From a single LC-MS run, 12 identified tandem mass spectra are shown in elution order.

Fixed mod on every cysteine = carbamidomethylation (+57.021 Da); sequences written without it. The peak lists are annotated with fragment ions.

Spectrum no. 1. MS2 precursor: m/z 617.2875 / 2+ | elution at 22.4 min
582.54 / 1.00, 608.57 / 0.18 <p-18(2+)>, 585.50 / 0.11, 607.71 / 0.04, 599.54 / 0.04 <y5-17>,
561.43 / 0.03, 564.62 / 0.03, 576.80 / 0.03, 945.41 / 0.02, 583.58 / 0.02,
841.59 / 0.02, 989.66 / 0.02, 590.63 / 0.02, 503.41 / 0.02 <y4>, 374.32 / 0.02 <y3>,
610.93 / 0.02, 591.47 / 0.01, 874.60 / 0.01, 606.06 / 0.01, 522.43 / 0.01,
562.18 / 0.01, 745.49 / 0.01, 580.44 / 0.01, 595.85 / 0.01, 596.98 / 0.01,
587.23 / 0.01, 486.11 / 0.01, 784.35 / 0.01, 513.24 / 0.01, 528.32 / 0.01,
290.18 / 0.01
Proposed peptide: M[+15.9949]PDEELENIK [0.90]
Modifications: oxidation on M1 | Explained intensity: 14% | Protein match: Acyl carrier protein (acpP, A0AAC9QW15) | Location: 55-64 | Protein's organism: Eubacterium limosum | Stretches of unproven order: M1-L6, N8-K10

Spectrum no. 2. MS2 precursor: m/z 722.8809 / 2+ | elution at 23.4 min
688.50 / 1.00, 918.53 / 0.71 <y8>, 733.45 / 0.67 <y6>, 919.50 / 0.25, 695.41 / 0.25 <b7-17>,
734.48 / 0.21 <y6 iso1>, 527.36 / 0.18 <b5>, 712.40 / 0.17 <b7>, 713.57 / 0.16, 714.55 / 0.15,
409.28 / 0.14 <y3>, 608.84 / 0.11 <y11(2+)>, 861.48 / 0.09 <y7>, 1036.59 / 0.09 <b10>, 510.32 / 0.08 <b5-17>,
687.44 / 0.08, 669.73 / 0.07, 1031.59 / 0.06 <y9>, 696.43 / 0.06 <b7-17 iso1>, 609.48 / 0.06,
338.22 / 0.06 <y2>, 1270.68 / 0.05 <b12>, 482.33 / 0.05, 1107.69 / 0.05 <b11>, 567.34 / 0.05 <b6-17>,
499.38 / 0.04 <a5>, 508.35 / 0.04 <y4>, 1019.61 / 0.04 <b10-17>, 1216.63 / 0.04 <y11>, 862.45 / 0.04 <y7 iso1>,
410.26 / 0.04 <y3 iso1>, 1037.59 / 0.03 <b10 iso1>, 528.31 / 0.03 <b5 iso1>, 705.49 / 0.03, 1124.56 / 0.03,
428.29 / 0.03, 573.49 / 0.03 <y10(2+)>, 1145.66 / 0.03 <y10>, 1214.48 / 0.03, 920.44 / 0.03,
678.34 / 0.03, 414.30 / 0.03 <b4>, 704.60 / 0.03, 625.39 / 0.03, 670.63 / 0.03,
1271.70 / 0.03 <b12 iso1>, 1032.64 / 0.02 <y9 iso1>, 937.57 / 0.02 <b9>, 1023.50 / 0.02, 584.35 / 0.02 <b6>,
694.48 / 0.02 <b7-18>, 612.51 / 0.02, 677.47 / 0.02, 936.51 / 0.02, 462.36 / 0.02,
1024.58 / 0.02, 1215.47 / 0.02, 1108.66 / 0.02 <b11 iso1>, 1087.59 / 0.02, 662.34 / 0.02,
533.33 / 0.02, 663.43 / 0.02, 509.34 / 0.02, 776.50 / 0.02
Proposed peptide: VEANIGQPQVAYR [0.99]
Modifications: none | Explained intensity: 60% | Stretches of unproven order: V1-E2, P8-Q9

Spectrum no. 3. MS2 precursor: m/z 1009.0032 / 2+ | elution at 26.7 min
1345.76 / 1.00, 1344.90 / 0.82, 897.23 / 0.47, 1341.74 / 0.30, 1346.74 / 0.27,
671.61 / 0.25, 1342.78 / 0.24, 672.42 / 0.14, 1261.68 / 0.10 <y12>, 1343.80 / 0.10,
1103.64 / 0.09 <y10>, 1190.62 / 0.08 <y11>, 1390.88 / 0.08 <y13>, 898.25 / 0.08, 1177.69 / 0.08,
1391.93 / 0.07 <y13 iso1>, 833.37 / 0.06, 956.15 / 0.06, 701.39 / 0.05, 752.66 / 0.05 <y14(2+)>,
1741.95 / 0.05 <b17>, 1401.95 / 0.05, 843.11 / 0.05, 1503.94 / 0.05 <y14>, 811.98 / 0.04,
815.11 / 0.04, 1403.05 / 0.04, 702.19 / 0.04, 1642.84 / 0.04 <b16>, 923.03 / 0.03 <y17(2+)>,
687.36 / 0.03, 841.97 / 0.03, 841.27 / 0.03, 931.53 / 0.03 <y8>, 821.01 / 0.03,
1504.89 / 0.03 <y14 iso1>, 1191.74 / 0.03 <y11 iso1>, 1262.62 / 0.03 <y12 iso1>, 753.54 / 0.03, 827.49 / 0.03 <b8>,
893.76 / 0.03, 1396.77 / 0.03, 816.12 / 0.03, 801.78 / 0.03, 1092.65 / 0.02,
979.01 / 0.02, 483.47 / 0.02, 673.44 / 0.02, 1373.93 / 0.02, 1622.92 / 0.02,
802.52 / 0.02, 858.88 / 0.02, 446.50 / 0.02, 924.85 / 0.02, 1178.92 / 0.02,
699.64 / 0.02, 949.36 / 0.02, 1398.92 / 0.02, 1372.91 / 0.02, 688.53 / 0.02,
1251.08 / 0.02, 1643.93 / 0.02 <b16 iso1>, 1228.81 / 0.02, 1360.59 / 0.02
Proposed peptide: GDEIVIEASGDDEKLAVEK [0.90]
Modifications: none | Explained intensity: 14% | Stretches of unproven order: G1-D2, E3-V5, G10-D11, D12-A16, E18-K19

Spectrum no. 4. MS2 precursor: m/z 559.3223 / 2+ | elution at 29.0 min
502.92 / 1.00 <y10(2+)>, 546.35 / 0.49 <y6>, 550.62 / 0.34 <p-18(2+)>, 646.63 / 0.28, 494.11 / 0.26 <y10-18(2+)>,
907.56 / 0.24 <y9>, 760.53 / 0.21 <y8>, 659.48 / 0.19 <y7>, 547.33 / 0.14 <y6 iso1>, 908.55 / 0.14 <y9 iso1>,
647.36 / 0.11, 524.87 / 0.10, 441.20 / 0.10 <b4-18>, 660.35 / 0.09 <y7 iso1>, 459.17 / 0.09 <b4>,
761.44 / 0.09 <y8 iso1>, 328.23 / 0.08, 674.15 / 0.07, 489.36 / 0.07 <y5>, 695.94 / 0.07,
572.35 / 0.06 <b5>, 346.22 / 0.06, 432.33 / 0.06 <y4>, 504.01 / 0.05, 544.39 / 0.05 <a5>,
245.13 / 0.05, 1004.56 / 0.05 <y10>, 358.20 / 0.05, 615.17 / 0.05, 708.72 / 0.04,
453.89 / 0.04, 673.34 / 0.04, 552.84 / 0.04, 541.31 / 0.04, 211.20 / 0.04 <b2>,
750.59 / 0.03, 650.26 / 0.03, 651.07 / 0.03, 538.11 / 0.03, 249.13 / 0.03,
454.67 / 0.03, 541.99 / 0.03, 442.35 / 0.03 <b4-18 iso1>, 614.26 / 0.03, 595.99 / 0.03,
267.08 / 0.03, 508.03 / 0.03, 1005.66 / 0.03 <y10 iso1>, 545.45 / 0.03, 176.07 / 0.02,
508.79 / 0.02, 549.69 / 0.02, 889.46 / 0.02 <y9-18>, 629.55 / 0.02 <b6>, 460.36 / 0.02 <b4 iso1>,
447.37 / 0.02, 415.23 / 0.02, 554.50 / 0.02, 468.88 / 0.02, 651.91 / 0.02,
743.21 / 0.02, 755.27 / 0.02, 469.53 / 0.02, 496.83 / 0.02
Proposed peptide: IPFTIGGGISR [0.99]
Modifications: none | Explained intensity: 68% | Protein match: Imidazole glycerol phosphate synthase subunit HisF (hisF, A0ABT5US63) | Location: 75-85 | Protein's organism: Eubacterium limosum | Stretches of unproven order: G8-R11

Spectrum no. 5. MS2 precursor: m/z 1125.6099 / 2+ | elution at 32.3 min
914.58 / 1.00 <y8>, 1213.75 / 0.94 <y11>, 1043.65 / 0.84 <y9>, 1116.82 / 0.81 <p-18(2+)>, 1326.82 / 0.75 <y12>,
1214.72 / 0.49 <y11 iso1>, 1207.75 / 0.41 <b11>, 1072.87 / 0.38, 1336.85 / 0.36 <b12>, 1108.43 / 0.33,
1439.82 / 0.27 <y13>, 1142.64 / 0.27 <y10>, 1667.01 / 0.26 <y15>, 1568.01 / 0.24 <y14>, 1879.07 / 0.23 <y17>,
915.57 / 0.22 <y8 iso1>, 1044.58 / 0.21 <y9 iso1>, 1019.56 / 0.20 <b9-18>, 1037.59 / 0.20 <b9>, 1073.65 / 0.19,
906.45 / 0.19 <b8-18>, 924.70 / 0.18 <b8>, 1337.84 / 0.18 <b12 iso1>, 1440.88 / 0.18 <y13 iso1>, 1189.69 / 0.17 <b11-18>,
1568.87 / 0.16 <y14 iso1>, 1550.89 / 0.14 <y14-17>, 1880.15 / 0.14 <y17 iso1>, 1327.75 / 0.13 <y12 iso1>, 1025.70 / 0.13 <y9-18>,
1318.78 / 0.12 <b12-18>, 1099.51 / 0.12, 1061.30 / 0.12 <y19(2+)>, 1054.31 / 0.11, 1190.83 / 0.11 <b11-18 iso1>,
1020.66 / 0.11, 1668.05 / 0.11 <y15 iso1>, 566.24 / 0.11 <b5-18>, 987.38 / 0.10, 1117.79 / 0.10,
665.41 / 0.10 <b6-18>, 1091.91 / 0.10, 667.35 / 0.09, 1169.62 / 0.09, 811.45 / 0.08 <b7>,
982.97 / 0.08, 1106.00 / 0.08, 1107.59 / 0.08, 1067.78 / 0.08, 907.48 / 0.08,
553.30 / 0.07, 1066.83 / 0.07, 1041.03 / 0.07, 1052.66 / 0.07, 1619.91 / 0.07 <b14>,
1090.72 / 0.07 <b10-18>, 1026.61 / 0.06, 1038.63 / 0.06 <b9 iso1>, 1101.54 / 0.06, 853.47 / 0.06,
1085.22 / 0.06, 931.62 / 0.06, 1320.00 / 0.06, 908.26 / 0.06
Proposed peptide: EKNPDVQIIAVEPWGSQVLK [0.99]
Modifications: none | Explained intensity: 78% | Protein match: Cysteine synthase (B2M23_03850, A0AAC9QSC8) | Location: 194-213 | Protein's organism: Eubacterium limosum | Stretches of unproven order: K2-N3, P4-D5, P13-W14, G15-K20

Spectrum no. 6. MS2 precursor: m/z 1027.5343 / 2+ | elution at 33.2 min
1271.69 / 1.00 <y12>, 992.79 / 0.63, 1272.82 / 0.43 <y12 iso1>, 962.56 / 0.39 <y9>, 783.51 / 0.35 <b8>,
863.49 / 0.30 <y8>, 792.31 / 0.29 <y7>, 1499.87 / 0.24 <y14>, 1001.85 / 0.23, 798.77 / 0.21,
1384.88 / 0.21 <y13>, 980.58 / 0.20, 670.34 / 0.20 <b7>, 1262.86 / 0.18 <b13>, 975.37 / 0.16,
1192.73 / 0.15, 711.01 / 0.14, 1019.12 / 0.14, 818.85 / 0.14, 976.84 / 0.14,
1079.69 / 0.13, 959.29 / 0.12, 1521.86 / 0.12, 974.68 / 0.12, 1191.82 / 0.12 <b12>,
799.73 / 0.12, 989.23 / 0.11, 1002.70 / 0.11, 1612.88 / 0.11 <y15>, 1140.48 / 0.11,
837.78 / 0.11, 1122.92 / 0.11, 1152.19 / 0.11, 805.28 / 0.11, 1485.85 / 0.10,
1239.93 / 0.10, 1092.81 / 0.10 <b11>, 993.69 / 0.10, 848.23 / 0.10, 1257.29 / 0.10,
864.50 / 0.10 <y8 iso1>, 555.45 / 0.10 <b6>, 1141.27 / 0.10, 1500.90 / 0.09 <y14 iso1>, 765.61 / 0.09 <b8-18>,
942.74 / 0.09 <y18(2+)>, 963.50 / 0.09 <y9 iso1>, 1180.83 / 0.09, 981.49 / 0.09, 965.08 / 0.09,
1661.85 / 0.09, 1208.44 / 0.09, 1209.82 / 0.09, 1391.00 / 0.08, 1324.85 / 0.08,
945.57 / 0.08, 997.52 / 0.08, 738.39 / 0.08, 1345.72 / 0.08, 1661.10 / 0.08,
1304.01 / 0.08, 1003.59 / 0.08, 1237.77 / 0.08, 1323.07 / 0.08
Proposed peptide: AVEAAIDLPLVVAGCNNAEK [0.90]
Modifications: only the fixed ones | Explained intensity: 45% | Protein match: Acetyl-CoA decarbonylase/synthase complex subunit delta (acsD, A0AAC9QTQ6) | Location: 114-133 | Protein's organism: Eubacterium limosum | Stretches of unproven order: A1-V2, E3-A5, P9-V11, G14-K20

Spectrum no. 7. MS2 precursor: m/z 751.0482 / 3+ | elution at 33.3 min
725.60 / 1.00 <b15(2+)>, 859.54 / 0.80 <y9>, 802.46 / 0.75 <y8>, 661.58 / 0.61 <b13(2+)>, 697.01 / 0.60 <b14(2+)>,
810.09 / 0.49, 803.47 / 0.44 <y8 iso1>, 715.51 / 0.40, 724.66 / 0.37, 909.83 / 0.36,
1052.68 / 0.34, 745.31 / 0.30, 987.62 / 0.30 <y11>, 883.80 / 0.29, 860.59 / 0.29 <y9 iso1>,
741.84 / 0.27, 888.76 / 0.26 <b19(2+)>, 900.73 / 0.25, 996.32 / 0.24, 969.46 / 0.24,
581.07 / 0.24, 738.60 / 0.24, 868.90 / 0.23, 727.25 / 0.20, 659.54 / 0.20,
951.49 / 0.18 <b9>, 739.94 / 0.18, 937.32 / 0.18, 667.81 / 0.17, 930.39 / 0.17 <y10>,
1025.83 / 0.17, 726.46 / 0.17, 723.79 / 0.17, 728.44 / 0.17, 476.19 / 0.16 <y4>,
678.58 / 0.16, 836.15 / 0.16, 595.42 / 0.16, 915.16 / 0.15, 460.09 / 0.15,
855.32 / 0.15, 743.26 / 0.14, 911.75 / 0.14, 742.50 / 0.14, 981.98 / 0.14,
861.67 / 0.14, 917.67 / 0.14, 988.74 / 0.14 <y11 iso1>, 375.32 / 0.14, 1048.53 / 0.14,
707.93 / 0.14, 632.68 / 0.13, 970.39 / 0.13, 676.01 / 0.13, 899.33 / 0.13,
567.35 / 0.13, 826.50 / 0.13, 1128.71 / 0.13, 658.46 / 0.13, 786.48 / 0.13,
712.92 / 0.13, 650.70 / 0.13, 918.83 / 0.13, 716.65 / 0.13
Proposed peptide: IVEGPNPLMAELGAGGPATDVDK [0.90]
Modifications: none | Explained intensity: 37% | Stretches of unproven order: I1-M9, A10-L12, G16-T19, D20-K23

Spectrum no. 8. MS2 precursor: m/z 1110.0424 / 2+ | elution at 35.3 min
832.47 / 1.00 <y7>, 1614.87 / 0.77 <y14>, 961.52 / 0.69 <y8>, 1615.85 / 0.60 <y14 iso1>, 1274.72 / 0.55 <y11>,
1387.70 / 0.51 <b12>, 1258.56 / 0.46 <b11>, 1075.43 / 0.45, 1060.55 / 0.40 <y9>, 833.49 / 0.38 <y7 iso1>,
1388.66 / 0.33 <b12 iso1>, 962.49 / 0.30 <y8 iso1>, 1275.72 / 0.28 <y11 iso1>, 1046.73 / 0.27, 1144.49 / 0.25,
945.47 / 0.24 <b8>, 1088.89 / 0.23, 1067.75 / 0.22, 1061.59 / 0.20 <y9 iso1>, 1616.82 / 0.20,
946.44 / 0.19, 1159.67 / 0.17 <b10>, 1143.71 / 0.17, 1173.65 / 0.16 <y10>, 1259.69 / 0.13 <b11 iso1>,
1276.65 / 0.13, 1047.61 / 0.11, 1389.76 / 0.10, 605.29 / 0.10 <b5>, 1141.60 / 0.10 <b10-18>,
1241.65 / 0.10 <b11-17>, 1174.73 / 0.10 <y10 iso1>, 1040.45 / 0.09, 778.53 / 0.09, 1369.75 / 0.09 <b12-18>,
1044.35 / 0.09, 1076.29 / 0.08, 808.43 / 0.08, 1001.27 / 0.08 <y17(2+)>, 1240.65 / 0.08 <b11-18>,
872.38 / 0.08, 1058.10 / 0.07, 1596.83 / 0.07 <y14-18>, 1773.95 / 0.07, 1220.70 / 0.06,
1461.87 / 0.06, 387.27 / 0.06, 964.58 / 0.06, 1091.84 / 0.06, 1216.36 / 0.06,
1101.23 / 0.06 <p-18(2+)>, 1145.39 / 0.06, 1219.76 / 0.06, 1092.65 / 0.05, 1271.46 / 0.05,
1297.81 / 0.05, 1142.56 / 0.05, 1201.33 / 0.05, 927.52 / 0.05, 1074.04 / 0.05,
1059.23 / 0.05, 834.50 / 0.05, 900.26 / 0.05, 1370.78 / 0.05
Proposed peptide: FAEEQPGWTIVEPNFEGIR [0.90]
Modifications: none | Explained intensity: 66% | Stretches of unproven order: F1-A2, E3-Q5, P6-W8, P13-R19

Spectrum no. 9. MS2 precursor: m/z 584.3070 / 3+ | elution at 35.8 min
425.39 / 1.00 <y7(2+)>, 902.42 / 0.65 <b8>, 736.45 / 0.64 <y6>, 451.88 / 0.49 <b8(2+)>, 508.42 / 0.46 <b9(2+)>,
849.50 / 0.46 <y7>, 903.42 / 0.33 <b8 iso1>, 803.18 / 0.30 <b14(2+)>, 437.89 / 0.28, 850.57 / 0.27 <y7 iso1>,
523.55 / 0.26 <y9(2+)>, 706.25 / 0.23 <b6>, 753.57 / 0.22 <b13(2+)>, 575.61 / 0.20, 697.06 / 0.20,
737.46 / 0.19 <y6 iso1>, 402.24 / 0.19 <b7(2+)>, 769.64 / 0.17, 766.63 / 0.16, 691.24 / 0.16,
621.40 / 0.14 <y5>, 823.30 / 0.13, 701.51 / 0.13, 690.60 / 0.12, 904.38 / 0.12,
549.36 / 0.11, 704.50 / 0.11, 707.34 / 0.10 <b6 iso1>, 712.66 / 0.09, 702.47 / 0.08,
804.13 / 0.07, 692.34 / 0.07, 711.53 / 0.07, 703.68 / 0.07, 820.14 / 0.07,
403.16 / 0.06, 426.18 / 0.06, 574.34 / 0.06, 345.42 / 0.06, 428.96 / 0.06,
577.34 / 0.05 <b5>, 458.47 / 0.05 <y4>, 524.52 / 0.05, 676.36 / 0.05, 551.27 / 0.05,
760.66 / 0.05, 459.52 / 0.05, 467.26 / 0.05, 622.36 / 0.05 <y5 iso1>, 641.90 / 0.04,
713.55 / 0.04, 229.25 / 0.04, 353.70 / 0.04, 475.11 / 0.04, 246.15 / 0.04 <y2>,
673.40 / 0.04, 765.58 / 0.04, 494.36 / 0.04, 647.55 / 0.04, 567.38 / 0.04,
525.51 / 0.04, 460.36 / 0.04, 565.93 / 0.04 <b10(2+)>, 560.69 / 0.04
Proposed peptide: TPACFEPVIDYIVVK [0.99]
Modifications: only the fixed ones | Explained intensity: 64% | Protein match: Carbamoyl phosphate synthase large chain (carB, A0ABT5UR16) | Location: 342-356 | Protein's organism: Eubacterium limosum | Stretches of unproven order: T1-F5, I12-V13

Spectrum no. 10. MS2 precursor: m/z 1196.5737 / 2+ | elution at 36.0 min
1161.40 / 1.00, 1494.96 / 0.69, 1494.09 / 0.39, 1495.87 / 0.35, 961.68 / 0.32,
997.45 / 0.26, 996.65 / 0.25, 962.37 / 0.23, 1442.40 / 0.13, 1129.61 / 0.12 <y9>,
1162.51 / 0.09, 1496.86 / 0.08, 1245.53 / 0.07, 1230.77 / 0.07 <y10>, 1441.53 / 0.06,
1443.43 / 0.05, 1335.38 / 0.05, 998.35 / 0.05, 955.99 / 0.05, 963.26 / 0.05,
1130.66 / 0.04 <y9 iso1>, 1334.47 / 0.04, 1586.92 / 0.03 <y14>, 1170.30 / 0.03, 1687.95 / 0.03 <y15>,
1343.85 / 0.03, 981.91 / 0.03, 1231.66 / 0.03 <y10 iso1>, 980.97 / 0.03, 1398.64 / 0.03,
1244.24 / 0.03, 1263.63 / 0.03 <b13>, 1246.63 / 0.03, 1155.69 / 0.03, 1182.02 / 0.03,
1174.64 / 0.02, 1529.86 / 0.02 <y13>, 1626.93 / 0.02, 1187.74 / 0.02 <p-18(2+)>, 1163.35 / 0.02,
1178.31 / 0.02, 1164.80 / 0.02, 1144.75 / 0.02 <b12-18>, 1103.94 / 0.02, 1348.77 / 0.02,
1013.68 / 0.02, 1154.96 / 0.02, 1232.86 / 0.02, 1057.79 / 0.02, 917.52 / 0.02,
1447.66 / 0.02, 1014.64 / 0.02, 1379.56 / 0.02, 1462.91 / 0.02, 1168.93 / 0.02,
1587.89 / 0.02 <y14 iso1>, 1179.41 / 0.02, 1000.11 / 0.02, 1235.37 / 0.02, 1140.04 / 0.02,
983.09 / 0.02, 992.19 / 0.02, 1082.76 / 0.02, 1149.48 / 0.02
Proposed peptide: LDTGNGFTGGEITPYYDSLLMK [0.90]
Modifications: none | Explained intensity: 8% | Stretches of unproven order: L1-F7, G10-I12, P14-K22

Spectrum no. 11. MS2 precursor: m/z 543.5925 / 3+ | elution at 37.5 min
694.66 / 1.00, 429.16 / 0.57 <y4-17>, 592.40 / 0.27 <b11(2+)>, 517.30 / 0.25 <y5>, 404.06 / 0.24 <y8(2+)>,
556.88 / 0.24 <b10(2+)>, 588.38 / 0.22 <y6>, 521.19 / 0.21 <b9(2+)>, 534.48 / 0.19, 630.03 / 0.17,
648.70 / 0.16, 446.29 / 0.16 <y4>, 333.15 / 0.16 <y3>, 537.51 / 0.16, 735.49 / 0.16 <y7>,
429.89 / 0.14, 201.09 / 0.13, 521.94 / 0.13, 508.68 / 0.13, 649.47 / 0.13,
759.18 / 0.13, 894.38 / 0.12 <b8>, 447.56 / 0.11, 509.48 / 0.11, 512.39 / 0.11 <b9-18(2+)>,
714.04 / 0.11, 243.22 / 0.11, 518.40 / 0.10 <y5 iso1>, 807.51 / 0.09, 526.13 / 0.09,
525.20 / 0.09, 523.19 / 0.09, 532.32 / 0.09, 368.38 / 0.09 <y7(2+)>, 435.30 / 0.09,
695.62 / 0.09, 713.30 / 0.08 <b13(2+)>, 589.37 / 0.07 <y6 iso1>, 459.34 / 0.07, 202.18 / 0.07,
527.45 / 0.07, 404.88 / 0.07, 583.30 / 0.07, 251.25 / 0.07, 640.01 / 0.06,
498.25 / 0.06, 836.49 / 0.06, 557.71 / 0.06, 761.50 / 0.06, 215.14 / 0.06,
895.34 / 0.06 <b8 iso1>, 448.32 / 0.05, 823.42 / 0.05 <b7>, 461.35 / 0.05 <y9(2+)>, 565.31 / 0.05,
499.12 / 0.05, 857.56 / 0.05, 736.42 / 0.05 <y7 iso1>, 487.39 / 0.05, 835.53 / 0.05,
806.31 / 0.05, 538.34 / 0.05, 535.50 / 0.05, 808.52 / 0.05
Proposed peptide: QYDGMLDAFAALEGK [0.99]
Modifications: none | Explained intensity: 40% | Stretches of unproven order: Q1-L6, G14-K15

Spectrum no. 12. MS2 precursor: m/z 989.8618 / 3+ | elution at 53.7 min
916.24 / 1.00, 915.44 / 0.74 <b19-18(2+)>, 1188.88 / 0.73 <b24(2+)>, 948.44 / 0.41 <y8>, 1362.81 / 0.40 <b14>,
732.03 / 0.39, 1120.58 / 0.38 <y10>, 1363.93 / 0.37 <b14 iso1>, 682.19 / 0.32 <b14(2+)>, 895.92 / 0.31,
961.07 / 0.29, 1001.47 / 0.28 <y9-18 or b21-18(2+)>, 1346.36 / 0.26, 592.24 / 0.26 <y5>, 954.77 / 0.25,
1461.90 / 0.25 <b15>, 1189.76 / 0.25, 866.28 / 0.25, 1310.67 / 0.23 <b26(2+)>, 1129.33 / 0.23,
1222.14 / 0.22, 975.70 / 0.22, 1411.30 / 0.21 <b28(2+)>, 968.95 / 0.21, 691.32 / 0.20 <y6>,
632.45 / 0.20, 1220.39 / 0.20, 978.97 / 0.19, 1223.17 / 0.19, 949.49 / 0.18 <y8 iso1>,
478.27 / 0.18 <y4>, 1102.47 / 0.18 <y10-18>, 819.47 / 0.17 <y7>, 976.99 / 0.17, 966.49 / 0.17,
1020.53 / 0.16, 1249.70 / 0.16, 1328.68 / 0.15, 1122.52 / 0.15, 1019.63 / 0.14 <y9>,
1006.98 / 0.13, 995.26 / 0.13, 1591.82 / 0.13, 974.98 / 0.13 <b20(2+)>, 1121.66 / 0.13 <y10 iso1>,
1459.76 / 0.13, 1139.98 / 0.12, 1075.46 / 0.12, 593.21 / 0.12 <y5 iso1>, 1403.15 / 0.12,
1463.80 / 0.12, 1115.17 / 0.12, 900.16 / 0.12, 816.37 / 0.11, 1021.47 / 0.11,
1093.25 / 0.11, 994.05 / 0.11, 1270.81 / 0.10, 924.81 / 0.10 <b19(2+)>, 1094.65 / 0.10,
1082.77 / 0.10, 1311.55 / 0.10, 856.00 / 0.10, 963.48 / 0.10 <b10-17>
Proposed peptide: VPVPTGSLTQLVAVVEGTVTAEQVNEAMK [0.90]
Modifications: none | Explained intensity: 44% | Protein match: Glyceraldehyde-3-phosphate dehydrogenase (gap, A0AAC9QQJ1) | Location: 237-265 | Protein's organism: Eubacterium limosum | Stretches of unproven order: V1-V14, E16-V19, A27-M28

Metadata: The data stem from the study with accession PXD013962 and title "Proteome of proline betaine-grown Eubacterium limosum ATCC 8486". The sample was prepared from Eubacterium limosum. The sample: strain: ATCC 8486; material: cells; medium: defined medium with 50 mM proline betaine; treatment: growth substrate proline betaine. Enzyme: trypsin. Mass spectrometer: Orbitrap Fusion. Fragment tolerance: 0.5 m/z.